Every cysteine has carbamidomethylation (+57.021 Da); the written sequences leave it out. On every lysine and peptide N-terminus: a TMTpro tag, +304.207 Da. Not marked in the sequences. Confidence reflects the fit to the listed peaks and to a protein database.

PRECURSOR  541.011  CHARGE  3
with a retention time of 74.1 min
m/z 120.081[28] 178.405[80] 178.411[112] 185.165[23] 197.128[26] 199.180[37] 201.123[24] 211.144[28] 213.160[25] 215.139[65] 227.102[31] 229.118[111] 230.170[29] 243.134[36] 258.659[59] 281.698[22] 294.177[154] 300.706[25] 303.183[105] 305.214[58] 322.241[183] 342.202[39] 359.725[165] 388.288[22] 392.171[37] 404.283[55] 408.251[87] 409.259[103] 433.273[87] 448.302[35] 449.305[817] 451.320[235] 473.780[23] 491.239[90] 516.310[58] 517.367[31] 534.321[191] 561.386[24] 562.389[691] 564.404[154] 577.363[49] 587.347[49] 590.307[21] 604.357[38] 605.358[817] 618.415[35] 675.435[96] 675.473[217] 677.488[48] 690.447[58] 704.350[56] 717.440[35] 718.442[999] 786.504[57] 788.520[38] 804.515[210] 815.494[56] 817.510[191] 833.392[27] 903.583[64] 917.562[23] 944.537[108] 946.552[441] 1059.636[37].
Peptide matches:
  VNSLPEILK - 99%
Modifications: only the fixed ones
Formula: C62[13C]14H131N13[15N]4O20
Theoretical neutral mass: 1620.0107 Da
Explained intensity: 35%
Taxon: Homo sapiens
Precursor neutral mass: 1620.011 Da
Labelled peaks: intact tag = 305.214; b1 = 404.283; y1 = 451.320; y2 = 564.404; a3 = 577.363; b3-H2O = 587.347; b3 = 605.358; y3 = 677.488; a4 = 690.447; b4 = 718.442; y4-H2O = 788.520; b5 = 815.494; y5 = 903.583; b6 = 944.537

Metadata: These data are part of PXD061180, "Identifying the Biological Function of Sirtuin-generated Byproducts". This sample is of Homo sapiens origin. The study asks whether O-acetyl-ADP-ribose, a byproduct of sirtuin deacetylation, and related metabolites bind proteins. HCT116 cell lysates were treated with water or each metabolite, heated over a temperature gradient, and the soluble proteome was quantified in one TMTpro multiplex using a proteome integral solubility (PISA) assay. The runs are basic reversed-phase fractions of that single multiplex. The sample: strain: HCT116; material: cell lysate; extract: soluble fraction after 48-58 °C heat gradient; multiplexed treatments: water control, O-acetyl-ADP-ribose, ADP-ribose, nicotinamide, NAD, AMP (1 mM each). The proteins underwent trypsin digestion. Instrument: Orbitrap Fusion Lumos; fragmentation: HCD.